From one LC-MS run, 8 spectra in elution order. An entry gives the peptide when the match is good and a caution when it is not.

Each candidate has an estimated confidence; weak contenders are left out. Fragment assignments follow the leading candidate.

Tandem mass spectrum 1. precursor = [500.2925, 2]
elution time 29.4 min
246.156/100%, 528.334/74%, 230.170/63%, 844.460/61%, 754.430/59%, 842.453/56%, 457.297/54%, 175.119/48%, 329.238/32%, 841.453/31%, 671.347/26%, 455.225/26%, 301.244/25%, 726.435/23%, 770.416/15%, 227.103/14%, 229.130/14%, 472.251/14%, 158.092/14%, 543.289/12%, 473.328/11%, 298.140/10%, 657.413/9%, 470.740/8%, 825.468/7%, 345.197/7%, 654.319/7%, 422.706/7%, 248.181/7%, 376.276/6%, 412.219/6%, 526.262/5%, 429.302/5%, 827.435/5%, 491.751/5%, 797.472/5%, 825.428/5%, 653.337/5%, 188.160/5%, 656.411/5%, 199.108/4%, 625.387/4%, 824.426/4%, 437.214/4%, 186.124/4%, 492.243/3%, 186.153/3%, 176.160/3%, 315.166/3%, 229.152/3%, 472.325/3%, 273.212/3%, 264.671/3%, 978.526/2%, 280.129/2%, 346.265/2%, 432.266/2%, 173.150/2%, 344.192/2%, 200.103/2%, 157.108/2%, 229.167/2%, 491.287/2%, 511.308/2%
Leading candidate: no peptide assigned

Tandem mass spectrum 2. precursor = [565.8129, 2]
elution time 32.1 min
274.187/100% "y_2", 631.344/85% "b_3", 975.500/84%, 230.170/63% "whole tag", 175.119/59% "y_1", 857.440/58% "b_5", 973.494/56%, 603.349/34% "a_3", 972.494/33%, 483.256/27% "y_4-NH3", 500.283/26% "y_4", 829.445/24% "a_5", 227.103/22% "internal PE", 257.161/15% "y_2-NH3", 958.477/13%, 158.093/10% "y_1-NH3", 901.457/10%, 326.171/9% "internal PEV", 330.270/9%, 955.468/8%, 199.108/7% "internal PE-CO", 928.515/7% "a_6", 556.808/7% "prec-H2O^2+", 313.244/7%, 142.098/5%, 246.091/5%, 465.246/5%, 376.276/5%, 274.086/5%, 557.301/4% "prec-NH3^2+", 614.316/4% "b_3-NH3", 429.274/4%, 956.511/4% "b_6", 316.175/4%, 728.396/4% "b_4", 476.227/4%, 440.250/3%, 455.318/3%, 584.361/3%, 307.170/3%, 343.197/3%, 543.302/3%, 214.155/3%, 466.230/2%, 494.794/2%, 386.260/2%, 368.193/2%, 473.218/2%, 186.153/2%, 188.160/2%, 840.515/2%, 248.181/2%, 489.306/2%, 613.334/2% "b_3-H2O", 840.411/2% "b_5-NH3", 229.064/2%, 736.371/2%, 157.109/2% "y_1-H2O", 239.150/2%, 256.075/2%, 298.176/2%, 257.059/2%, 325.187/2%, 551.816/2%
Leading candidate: [TMT6plex]-SQWPEVR
Confidence in the match: toss-up, 45%
Next best: something unlisted, toss-up, 55%

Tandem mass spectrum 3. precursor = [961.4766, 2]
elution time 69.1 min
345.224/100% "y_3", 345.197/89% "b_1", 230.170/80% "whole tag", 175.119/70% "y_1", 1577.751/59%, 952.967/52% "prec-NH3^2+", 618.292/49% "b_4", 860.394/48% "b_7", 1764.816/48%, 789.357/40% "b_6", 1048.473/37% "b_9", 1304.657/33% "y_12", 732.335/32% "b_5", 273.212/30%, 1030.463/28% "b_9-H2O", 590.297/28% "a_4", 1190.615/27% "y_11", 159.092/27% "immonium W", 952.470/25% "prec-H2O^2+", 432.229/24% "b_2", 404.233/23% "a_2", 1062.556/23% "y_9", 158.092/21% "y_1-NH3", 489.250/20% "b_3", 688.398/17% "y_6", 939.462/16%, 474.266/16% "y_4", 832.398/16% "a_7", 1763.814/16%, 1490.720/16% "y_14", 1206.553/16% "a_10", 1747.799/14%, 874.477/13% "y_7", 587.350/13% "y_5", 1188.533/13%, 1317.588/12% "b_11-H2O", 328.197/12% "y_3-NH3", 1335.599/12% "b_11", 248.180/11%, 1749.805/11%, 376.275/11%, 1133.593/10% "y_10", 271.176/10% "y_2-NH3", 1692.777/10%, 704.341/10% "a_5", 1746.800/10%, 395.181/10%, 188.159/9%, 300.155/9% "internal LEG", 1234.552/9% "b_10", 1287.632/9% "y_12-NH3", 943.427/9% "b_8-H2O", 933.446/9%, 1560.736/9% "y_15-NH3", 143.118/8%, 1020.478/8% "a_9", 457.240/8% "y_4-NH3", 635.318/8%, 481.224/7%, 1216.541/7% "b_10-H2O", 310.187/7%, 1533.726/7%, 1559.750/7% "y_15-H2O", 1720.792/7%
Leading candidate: [TMT6plex]-DSGENGATSWTLEGLR
Confidence in the match: near certain, 99%
Next best: none close
Monoisotopic mass: 1920.9380 Da; From protein: RNA polymerase II transcriptional coactivator (Ssb-c31a, Q9VLR5); Position in protein: 40-55

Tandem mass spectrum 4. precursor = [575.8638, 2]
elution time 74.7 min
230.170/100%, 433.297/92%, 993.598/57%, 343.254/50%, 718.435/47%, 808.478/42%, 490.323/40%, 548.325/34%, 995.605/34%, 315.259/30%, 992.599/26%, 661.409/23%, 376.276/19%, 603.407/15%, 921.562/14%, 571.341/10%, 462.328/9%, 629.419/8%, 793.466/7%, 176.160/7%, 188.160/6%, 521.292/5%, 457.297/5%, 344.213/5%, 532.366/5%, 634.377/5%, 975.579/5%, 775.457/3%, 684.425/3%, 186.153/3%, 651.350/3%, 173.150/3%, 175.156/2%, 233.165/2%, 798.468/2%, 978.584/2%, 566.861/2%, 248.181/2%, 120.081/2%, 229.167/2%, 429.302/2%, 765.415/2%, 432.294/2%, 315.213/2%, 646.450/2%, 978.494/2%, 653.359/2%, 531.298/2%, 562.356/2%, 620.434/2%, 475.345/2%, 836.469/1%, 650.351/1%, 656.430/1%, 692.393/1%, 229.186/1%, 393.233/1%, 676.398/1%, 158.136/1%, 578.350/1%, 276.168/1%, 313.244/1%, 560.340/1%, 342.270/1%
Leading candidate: unassigned

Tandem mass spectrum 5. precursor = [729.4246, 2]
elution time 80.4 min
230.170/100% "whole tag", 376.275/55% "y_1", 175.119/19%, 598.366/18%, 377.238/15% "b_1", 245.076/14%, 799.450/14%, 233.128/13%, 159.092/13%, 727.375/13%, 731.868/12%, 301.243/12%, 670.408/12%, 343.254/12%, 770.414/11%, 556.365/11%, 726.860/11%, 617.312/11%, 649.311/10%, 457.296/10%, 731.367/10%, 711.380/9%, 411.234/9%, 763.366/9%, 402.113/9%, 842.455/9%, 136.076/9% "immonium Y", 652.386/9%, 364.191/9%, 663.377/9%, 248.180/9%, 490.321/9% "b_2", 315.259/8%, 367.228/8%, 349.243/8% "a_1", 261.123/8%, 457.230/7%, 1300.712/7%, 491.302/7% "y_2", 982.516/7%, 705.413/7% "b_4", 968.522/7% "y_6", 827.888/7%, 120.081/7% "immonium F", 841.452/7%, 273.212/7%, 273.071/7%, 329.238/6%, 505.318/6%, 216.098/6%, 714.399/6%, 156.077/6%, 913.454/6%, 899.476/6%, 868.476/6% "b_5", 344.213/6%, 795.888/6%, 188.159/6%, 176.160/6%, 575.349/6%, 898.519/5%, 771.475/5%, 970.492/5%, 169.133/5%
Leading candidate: [TMT6plex]-FLSQYVDK[TMT6plex]
Confidence in the match: very likely, 85%
Next best: something unlisted, long shot, 15%
Monoisotopic mass: 1456.8332 Da; From protein: LD21810p (Dmel\CG10383, Q9VJ64); Position in protein: 41-48

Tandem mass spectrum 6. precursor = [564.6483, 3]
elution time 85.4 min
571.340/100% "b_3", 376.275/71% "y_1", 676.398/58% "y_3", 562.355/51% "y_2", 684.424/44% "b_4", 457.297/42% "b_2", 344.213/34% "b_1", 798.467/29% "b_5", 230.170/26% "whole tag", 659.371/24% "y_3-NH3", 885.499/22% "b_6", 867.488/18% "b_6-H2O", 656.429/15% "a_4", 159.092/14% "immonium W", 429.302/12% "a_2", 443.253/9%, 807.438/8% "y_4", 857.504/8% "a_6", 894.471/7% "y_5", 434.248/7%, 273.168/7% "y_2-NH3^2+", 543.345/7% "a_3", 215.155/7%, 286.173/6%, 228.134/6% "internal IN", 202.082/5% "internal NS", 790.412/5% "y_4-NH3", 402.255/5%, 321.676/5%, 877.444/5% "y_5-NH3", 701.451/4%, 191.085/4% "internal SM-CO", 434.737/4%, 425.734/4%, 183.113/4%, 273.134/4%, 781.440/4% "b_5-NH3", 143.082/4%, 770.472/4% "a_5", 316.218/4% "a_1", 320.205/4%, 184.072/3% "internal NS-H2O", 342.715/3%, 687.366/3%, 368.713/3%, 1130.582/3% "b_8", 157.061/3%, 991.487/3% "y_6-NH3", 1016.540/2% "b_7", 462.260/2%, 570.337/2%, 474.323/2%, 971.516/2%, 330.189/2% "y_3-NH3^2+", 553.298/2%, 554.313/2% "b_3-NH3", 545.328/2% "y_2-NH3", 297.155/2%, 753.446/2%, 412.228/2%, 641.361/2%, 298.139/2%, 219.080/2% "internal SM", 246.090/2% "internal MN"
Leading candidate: [TMT6plex]-NINLNSMNWK[TMT6plex]
Confidence in the match: near certain, 99%
Next best: none close
Monoisotopic mass: 1690.9231 Da; From protein: ATP synthase protein 8 (mt:ATPase8, P84345); Position in protein: 43-52

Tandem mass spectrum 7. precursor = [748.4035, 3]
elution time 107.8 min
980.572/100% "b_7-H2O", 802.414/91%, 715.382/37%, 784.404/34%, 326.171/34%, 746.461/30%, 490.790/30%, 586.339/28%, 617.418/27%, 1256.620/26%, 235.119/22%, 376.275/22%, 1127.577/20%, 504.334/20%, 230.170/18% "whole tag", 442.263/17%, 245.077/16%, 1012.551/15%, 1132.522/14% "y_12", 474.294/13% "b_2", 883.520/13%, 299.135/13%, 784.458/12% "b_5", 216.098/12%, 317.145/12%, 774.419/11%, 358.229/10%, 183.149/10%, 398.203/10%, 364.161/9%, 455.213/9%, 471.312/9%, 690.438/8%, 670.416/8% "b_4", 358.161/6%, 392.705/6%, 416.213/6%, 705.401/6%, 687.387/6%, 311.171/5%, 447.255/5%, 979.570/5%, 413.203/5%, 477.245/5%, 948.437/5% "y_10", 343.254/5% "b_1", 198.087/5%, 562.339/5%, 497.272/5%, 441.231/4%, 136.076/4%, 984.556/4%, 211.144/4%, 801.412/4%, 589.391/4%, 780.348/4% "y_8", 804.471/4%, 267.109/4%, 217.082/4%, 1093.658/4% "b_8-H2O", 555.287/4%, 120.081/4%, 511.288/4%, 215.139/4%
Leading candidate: [TMT6plex]-IMPVNITLPSPAGSASSESR
Confidence in the match: likely, 80%
Next best: something unlisted, long shot, 20%

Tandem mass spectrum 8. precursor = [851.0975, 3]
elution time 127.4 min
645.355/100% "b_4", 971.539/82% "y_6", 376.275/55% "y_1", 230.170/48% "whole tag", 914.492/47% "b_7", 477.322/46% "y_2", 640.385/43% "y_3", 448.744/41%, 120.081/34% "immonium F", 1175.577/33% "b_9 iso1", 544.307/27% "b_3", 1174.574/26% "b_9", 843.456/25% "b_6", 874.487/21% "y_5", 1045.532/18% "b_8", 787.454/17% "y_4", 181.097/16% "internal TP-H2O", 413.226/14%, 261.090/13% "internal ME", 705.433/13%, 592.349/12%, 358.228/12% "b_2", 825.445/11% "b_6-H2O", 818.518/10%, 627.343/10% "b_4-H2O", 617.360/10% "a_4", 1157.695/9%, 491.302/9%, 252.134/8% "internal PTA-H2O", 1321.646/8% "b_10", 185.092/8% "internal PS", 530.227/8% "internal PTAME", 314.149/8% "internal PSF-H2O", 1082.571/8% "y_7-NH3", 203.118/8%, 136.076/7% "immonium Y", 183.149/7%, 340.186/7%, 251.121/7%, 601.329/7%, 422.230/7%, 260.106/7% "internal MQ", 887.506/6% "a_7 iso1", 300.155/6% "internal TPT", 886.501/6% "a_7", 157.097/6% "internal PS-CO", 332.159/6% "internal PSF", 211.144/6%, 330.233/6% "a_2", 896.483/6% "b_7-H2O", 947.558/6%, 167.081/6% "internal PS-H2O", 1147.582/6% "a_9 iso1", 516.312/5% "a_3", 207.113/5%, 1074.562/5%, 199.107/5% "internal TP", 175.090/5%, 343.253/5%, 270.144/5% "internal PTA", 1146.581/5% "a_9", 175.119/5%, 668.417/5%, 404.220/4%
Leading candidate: [TMT6plex]-GAWTPTAMEFMQPSFYTK[TMT6plex]
Confidence in the match: near certain, 99%
Next best: none close
Monoisotopic mass: 2550.2693 Da

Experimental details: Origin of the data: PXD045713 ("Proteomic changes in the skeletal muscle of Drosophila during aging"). Sample source (organism): Drosophila melanogaster. The study asks how the skeletal muscle proteome of Drosophila changes with age, as part of work on the ubiquitin-conjugating enzyme UBE2D/eff in proteostasis. Thoraces from young (1-week) and old (8-week) male w1118 flies (5 biological replicates each) were TMT-labelled, pooled and fractionated, so every run holds all samples. The proteins were cleaved with trypsin. How were the spectra acquired? On Orbitrap Fusion, using HCD.